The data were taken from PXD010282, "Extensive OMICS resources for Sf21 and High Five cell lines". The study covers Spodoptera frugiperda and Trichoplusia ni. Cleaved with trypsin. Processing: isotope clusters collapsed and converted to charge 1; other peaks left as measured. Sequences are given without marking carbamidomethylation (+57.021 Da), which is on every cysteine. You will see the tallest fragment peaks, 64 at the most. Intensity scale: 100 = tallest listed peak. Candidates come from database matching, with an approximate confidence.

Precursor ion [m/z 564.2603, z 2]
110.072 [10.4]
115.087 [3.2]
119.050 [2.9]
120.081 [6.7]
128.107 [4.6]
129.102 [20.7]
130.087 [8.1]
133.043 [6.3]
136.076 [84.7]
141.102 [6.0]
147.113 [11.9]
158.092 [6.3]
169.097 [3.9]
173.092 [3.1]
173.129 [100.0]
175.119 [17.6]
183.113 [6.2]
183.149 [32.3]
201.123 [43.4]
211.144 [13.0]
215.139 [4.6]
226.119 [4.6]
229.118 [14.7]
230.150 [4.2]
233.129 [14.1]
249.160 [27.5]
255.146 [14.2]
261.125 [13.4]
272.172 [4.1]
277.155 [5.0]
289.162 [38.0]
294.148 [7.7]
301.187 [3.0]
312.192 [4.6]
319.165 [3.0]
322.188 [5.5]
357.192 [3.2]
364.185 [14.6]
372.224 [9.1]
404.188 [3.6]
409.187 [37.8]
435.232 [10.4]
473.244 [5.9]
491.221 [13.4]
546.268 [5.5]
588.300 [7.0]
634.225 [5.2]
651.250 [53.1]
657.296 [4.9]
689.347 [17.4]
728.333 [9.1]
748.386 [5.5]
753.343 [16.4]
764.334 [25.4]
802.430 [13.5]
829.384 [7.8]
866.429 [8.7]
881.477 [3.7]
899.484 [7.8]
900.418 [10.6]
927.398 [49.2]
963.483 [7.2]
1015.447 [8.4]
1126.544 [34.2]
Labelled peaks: 133.043 -> imm. C(cam) | 136.076 -> imm. Y | 158.092 -> y1-NH3 | 173.129 -> a2 | 175.119 -> y1 | 183.113 -> b2-H2O | 201.123 -> b2 | 249.160 -> int(YI-CO) | 277.155 -> int(YI) | 289.162 -> y3 | 364.185 -> b3 | 404.188 -> y4 | 491.221 -> y5 | 634.225 -> y6-NH3 | 651.250 -> y6 | 764.334 -> y7 | 927.398 -> y8
Peptide matches:
- TVYICSDGGR, 99%
Chemical formula: C46H74N14O17S | Precursor error: -1.5 ppm | Matched intensity: 52% | Cleavages seen: 7 of 9 | Observed mass: 1126.506 Da